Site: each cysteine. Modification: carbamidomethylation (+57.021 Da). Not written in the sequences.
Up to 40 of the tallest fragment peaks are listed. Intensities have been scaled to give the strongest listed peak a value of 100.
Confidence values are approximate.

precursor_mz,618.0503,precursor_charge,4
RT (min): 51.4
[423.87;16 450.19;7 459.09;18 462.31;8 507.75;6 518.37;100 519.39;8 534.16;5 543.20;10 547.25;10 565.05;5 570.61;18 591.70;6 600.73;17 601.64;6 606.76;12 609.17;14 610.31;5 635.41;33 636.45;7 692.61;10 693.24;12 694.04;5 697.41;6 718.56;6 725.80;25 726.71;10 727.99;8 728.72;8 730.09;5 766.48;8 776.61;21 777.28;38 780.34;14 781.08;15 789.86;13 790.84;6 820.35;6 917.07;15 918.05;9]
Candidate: DGDEHEFSPADPITEVTLKPGSK (90%)
Modified residues: none | Formula: C107H165N27O40 | Calculated monoisotopic mass: 2468.1707 Da | Bond coverage: 4 of 22 | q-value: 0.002
Fragment ions:
[423.87;16 [none] 450.19;7 [none] 459.09;18 [b_8++] 462.31;8 [none] 507.75;6 [b_9++] 518.37;100 [y_15+++] 519.39;8 [none] 534.16;5 [none] 543.20;10 [b_10++] 547.25;10 [none] 565.05;5 [none] 570.61;18 [none] 591.70;6 [none] 600.73;17 [b_11++] 601.64;6 [none] 606.76;12 [none] 609.17;14 [none] 610.31;5 [none] 635.41;33 [y_12++] 636.45;7 [none] 692.61;10 [none] 693.24;12 [y_13++] 694.04;5 [none] 697.41;6 [none] 718.56;6 [none] 725.80;25 [none] 726.71;10 [none] 727.99;8 [none] 728.72;8 [none] 730.09;5 [none] 766.48;8 [none] 776.61;21 [none] 777.28;38 [y_15++] 780.34;14 [none] 781.08;15 [none] 789.86;13 [none] 790.84;6 [none] 820.35;6 [none] 917.07;15 [none] 918.05;9 [none]]

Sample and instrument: Protein digestion was performed with trypsin. Spectra were acquired by CID fragmentation. Low-resolution MS/MS; allow 0.5 m/z on fragment masses.